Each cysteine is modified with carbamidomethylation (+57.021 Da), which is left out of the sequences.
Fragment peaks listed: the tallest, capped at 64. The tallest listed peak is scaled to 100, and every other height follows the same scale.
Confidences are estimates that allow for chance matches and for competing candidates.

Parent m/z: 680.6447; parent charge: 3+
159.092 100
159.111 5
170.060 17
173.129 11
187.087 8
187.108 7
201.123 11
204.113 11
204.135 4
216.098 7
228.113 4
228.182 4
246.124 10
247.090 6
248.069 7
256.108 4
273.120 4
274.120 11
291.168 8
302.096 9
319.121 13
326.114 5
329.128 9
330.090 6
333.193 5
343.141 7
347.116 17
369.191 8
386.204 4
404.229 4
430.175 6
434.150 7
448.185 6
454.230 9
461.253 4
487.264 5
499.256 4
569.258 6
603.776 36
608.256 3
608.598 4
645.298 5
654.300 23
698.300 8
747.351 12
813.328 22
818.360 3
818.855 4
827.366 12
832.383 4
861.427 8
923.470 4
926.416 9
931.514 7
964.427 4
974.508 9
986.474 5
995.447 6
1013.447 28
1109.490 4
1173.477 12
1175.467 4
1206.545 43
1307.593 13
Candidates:
- ISWCSVTPNYD[-18.0106]HHGAWK - 85%
Chemical formula: C93H126N26O25S; Explained intensity: 60%; Bonds covered: 11 of 16; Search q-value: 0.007; Neutral mass: 2038.912 Da
Marked peaks: 159.092 -> immonium W, 1206.545 -> y10, 603.776 -> y10²⁺, 654.300 -> y11²⁺, 347.116 -> int WC, 319.121 -> int WC-CO, 1307.593 -> y11, 747.351 -> y13²⁺, 827.366 -> y14²⁺, 201.123 -> b2, 173.129 -> a2, 274.120 -> int SW, 246.124 -> int SW-CO, 369.191 -> b3-H2O, 434.150 -> int SWC, 248.069 -> int CS, 187.108 -> int SV, 448.185 -> int CSVT, 995.447 -> y8, 333.193 -> y2, 645.298 -> y11-H2O²⁺, 159.111 -> int SV-CO, 461.253 -> y4, 1109.490 -> y9, 818.855 -> b14²⁺, 832.383 -> y7, 404.229 -> y3, 256.108 -> int SW-H2O, 818.360 -> y14-H2O²⁺

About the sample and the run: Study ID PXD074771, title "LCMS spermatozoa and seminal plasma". Origin (species): Equus caballus. Recorded for this sample: material: seminal plasma. Proteins were proteolysed with trypsin. Peptides were fragmented with HCD and the spectra were recorded on Q Exactive HF.